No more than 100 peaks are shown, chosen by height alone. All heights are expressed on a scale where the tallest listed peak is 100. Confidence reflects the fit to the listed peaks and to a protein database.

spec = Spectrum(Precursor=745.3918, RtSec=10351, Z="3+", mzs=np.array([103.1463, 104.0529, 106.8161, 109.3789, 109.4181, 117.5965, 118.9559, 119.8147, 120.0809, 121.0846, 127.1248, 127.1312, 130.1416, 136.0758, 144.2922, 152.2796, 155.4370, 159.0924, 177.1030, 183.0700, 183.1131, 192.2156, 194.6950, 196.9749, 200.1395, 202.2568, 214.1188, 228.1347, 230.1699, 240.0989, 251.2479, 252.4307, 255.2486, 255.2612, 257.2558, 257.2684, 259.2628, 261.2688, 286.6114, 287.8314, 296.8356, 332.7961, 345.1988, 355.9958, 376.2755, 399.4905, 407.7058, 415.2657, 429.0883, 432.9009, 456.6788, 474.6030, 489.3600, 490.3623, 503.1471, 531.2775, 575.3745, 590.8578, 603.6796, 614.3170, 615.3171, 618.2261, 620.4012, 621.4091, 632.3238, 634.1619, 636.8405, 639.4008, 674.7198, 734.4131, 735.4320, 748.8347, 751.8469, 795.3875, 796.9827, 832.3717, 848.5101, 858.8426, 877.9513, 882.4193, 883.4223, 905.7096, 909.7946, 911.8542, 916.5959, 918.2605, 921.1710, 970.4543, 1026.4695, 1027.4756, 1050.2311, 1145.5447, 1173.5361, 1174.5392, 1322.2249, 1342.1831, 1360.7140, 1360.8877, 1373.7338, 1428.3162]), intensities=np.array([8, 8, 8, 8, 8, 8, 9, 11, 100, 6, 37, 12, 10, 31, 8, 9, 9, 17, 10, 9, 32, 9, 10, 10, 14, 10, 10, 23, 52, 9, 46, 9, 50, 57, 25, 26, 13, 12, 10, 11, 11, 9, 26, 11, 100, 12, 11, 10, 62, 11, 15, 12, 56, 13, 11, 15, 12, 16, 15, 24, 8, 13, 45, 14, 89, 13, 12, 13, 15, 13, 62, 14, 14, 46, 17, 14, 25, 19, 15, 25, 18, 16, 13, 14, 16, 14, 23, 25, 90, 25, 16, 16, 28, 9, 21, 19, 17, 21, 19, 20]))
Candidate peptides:
1. (+229.16)-DWTYSSGFVNLDMIK(+229.16): 0.99
Modified residues: a TMT 6/10/11-plex tag on the N-terminus and a TMT 6/10/11-plex tag on K15 | Theoretical neutral mass: 2233.1495 Da | Bond coverage: 12 of 14
Peak assignments:
- y1, 376.2755
- y2, 489.3600
- y3, 620.4012
- y4, 735.4320
- y5, 848.5101
- b1, 345.1988
- b2, 531.2775
- b3, 632.3238
- b4, 795.3875
- b5, 882.4193
- b7, 1026.4695
- b8, 1173.5361
- b3-H2O, 614.3170
- a8, 1145.5447
- imm M, 104.0529
- imm F, 120.0809
- imm Y, 136.0758
- imm W, 159.0924
- cleaved tag, 230.1699
- tag reporter, 127.1248
- tag reporter, 127.1312
- tag reporter, 130.1416
- imm F 13C, 121.0846
- y2 13C, 490.3623
- b3-H2O 13C, 615.3171
- y3 13C, 621.4091
- b5 13C, 883.4223
- b7 13C, 1027.4756
- b8 13C, 1174.5392

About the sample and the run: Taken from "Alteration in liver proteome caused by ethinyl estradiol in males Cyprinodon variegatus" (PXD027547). Derived from Cyprinodon variegatus. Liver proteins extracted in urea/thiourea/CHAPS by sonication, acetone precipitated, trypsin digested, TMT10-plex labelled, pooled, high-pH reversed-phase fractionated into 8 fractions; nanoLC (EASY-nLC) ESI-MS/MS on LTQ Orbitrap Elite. Experimental condition: run type: fraction series; material: liver; sex: male; TMT mix: 5 ethinyl estradiol 100 ng/L pools and 5 solvent control (DMSO) pools; time: 7 days exposure. Enzyme: trypsin. Spectrometer: LTQ Orbitrap Elite.